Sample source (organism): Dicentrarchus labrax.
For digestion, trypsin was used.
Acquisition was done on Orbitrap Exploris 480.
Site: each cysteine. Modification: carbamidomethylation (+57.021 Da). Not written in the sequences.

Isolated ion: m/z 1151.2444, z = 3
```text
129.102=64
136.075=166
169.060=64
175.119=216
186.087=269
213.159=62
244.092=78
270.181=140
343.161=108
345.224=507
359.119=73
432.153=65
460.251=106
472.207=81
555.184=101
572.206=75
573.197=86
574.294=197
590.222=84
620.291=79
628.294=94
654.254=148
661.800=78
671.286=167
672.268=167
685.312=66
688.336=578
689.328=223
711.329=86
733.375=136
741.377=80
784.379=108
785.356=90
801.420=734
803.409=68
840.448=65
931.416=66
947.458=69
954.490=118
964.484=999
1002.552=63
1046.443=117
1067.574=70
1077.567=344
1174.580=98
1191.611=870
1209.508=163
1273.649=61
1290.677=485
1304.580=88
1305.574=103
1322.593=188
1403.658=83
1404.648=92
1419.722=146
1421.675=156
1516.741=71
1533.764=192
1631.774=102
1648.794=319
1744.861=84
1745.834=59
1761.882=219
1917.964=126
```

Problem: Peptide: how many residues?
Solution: Number of residues: 31.

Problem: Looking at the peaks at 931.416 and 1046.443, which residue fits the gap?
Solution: Spacing 115.027 -> aspartate (D), residue mass 115.027.

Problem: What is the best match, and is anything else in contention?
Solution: ANMDGTVLEDYLVLGVLDNEVNLYLNNDGLR
Estimated confidence: 0.99
Could also be: none found

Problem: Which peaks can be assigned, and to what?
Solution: y1 +R (175.119), y3 +GL (345.224), y4 +D (460.251), y5 +N (574.294), y6 +N (688.336), y7 +L (801.420), y8 +Y (964.484), y9 +L (1077.567), y10 +N (1191.611), y11 +V (1290.677), y12 +E (1419.722), y13 +N (1533.764), y14 +D (1648.794), y15 +L (1761.882), y17 +GV (1917.964), b2 +AN (186.087), b4 +MD (432.153), b6 +GT (590.222), b9 +VLE (931.416), b10 +D (1046.443), b11 +Y (1209.508), b12 +L (1322.593), y8-NH3 (947.458), y10-NH3 (1174.580), y11-NH3 (1273.649), y14-NH3 (1631.774), y15-NH3 (1744.861), b2-NH3 (169.060), b6-NH3 (573.197), b7-H2O (671.286), b7-NH3 (672.268), b8-NH3 (785.356), b12-H2O (1304.580), b12-NH3 (1305.574), b13-H2O (1403.658), b14-H2O (1516.741), int(VL) (213.159), int(NE) (244.092), int(VLG) (270.181), int(LDN) (343.161), int(DNE) (359.119), int(LDNE) (472.207), immonium Y (136.075)

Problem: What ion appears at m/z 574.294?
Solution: The annotation at m/z 574.294 is y5, which stands for the last 5 residues (NDGLR), charge 1+.